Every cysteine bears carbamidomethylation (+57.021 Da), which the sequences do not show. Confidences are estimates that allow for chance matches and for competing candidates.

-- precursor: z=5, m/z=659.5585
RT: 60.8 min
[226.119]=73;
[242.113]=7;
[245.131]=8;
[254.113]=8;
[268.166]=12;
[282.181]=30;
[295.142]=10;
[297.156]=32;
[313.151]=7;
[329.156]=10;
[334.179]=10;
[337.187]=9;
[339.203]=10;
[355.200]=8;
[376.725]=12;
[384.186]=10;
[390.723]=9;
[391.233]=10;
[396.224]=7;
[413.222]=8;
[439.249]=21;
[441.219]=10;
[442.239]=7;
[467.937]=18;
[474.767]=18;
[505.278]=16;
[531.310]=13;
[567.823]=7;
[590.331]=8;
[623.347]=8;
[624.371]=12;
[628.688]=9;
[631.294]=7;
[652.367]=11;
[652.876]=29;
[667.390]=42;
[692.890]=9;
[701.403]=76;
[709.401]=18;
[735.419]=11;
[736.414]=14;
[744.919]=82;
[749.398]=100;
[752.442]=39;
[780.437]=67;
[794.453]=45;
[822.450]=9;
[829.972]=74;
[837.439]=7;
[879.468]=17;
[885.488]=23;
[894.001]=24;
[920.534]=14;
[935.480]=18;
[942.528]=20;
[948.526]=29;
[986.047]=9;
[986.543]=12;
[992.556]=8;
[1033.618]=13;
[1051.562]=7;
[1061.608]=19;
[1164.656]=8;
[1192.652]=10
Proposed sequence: GDRLPLGAPALMMSPQAVSPGLVRPDLLHER [secure]
Molecular formula: C144H241N43O41S2
Error: +0.7 ppm
Explained intensity: 80%
Precursor neutral mass: 3292.756 Da
What each peak is: 441.219 -> y3 | 667.390 -> y5 | 879.468 -> y7 | 567.823 -> y9++ | 624.371 -> y10++ | 652.876 -> y11++ | 701.403 -> y12++ | 467.937 -> y12+++ | 744.919 -> y13++ | 794.453 -> y14++ | 829.972 -> y15++ | 894.001 -> y16++ | 942.528 -> y17++ | 628.688 -> y17+++ | 986.047 -> y18++ | 1051.562 -> y19++ | 329.156 -> b3 | 442.239 -> b4 | 709.401 -> b7 | 355.200 -> b7++ | 780.437 -> b8 | 390.723 -> b8++ | 439.249 -> b9++ | 948.526 -> b10 | 474.767 -> b10++ | 1061.608 -> b11 | 531.310 -> b11++ | 1192.652 -> b12 | 692.890 -> y12-NH3++ | 885.488 -> y16-NH3++ | 752.442 -> a8 | 920.534 -> a10 | 1033.618 -> a11 | 1164.656 -> a12 | 226.119 -> int. PQ | 242.113 -> int. SPG | 245.131 -> int. LM | 268.166 -> int. PLG | 282.181 -> int. PAL | 295.142 -> int. SPQ-H2O | 297.156 -> int. PQA | 313.151 -> int. SPQ | 339.203 -> int. PLGA | 384.186 -> int. SPQA | 396.224 -> int. PQAV | 413.222 -> int. PALM | 631.294 -> int. PALMMS | 986.543 -> y18++ isotope

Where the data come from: The digestion used trypsin. Dissociation method: HCD.